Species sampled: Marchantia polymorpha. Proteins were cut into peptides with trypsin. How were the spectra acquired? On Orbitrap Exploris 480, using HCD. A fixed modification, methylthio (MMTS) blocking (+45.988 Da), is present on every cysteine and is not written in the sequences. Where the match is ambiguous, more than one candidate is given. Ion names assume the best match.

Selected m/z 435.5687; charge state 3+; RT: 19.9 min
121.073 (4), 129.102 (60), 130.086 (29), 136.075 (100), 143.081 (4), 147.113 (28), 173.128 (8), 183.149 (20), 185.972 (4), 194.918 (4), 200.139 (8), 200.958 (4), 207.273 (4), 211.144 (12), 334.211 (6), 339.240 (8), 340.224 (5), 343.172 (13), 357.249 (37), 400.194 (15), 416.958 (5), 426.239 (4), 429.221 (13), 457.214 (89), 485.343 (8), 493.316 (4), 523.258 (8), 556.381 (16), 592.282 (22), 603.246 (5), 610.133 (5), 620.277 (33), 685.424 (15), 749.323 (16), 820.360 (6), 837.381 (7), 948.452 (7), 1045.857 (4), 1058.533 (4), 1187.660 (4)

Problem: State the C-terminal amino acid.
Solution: That is lysine (K).

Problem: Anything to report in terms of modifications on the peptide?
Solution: The answer is no.

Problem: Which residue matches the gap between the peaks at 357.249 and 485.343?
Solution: The residue mass of lysine (K) is 128.095, which matches the gap of 128.094.

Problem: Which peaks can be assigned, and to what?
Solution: Y immonium at 136.075, b5 at 457.214, y1-H2O at 129.102, y3 at 357.249, b6 at 620.277, y1-NH3 at 130.086, y1 at 147.113, a6 at 592.282, PI-CO internal at 183.149, y5 at 556.381, b7 at 749.323, b4 at 400.194, y6 at 685.424, a5 at 429.221, b3 at 343.172, PI internal at 211.144, b10^2 at 523.258, y4 at 485.343, AK internal at 200.139, y3-H2O at 339.240, b9 at 948.452, b8 at 820.360, y6-H2O^2 at 334.211, y3-NH3 at 340.224, b6-NH3 at 603.246

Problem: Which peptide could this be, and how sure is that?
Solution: RADGGYEAKPIK
Probability: 0.99
Next best: none

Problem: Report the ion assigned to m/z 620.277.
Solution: At m/z 620.277: b6, corresponding to the first 6 residues (RADGGY), charge 1+.

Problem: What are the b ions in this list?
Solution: b3, b4, b5, b6, b7, b8, b9 and b10.

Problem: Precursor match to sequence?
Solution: A theoretical m/z of 435.5701 puts the error at -3.2 ppm.